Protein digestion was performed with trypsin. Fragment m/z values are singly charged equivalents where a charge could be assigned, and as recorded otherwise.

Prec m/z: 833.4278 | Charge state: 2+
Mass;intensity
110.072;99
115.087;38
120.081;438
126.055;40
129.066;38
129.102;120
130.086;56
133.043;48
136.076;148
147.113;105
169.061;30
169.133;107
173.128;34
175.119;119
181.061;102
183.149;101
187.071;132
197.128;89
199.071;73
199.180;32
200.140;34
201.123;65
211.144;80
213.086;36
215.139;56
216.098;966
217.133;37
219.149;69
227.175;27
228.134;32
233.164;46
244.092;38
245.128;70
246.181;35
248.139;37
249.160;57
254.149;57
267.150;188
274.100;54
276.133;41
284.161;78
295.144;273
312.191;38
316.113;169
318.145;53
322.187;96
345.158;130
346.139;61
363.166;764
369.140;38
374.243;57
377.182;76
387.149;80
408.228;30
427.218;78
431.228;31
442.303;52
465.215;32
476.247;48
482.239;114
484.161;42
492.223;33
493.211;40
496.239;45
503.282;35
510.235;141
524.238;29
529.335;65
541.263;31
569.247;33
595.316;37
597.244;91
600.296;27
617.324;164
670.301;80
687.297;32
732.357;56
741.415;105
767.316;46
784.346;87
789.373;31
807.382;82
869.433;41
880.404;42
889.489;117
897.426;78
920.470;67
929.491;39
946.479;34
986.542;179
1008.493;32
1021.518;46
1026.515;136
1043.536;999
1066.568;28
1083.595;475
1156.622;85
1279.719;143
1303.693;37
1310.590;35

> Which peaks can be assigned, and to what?
y1: 147.11
y3: 374.24
y4: 503.28
y5: 617.32
y6: 732.36
y8: 946.48
y9: 1043.54
y10: 1156.62
y11: 1303.69
b2: 216.10
b3: 363.17
b4: 510.24
y1-H2O: 129.10
y1-NH3: 130.09
y5-NH3: 600.30
y9-NH3: 1026.52
b2-NH3: 199.07
b3-H2O: 345.16
b3-NH3: 346.14
b4-H2O: 492.22
b4-NH3: 493.21
a4: 482.24
IP-CO internal: 183.15
IT-H2O internal: 197.13
NL-CO internal: 200.14
IP internal: 211.14
IT internal: 215.14
NL internal: 228.13
NE internal: 244.09
QF-CO internal: 248.14
FF-CO internal: 267.15
QF internal: 276.13
FF internal: 295.14
PIT internal: 312.19
FFI internal: 408.23
PITD internal: 427.22
PITDN internal: 541.26
PITDNE internal: 670.30
Imm-F: 120.08

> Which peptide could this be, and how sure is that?
SQFFIPITDNENLK - confident

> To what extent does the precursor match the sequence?
With a calculated m/z of 833.4278, the error comes to 0.0 ppm.

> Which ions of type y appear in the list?
y1, y3, y4, y5, y6, y8, y9, y10 and y11.

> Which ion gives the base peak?
Assignment for m/z 1043.536: y9, i.e. the last 9 residues (PITDNENLK), charge 1+.